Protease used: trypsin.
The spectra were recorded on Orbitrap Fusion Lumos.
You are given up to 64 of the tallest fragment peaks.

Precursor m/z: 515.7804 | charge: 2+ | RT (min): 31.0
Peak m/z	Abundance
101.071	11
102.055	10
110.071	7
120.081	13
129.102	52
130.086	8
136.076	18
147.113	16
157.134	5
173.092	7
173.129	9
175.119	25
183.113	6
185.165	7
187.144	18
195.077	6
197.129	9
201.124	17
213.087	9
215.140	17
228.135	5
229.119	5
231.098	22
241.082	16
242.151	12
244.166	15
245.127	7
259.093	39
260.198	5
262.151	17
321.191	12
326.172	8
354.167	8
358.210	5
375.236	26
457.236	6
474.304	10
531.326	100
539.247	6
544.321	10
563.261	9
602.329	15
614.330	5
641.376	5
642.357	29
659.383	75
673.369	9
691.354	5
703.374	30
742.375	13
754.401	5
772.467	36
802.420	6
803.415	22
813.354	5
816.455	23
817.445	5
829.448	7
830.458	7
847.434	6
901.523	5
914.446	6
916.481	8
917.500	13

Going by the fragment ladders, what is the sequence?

The precursor at m/z 515.7804 with charge 2+ has a neutral mass of 1029.546 Da.

y ladder, read from the C-terminal end, beginning with water plus a proton (19.018):
y1 175.119: +156.101 = R
y2 262.151: +87.032 = S
y3 375.236: +113.085 = L/I
y4 474.304: +99.068 = V
y5 531.326: +57.022 = G
y6 659.383: +128.057 = Q
y7 772.467: +113.084 = L/I
From the final y ion to the whole peptide (MH+): 258.09 = tentatively E + E

These steps get as far as <gap 258.09>LQGVLSR, leaving the gaps open. Each L may be isoleucine.

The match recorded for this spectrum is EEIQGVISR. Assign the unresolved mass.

258.09: EE, 258.085 by calculation
The whole peptide comes to 1029.545 Da, against 1029.546 measured.

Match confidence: 99%
Fragment assignments:
ion	m/z
y5	531.326
y6	659.383
b2	259.093
y7	772.467
y6-NH3	642.357
y3	375.236
y1	175.119
a2	231.098
y2	262.151
internal IS	201.124
b2-H2O	241.082
y6-H2O²⁺	321.191
internal IQ	242.151
immonium Q	101.071
a1	102.055
y4	474.304
internal IS-CO	173.129
b3-H2O	354.167
y2-NH3	245.127
b5-H2O	539.247
internal IS-H2O	183.113
y3-NH3	358.210
y6-H2O	641.376